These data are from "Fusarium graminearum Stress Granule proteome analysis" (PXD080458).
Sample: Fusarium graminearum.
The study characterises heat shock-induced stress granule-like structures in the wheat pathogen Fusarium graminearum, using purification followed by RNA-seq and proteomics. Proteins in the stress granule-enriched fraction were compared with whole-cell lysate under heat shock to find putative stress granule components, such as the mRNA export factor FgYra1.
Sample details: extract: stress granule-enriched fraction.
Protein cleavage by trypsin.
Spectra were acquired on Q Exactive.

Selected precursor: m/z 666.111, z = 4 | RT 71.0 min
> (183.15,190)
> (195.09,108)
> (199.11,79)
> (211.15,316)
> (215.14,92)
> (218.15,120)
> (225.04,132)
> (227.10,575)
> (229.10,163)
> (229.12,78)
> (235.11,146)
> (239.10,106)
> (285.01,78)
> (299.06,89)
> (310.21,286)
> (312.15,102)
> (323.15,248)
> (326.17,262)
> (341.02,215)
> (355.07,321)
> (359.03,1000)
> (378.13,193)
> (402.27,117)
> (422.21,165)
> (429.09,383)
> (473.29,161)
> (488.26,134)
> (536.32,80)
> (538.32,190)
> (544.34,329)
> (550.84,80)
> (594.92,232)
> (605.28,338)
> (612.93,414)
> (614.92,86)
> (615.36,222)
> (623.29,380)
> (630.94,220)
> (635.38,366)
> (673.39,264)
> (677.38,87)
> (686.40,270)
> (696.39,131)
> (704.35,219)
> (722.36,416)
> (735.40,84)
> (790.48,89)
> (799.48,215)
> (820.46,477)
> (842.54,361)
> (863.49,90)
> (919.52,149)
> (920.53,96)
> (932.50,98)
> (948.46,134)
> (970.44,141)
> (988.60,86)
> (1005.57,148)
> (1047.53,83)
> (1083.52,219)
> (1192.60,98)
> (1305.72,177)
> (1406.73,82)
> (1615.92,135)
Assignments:
y2 +AK 218.15
y4 +AI 402.27
y6 +AA 544.34
y7 +E 673.39
y8 +F 820.46
y9 +V 919.52
y12 +DSA 1192.60
y13 +I 1305.72
b2 +GH 195.09
b3 +Q 323.15
b4 +V 422.21
b6 +NS 623.29
b6++ 312.15
b7 +V 722.36
b9 +PE 948.46
b10 +V 1047.53
b14++ 735.40
b6-H2O 605.28
b7-H2O 704.35
int VPL 310.21
int VPE 326.17
int PEVPLV 635.38
Plausible peptides:
- GHQVNSVPEVPLVIDSAVFEAAAIAK [99%]
PTMs: none; Molecular formula: C120H193N31O37; Explained intensity: 37%; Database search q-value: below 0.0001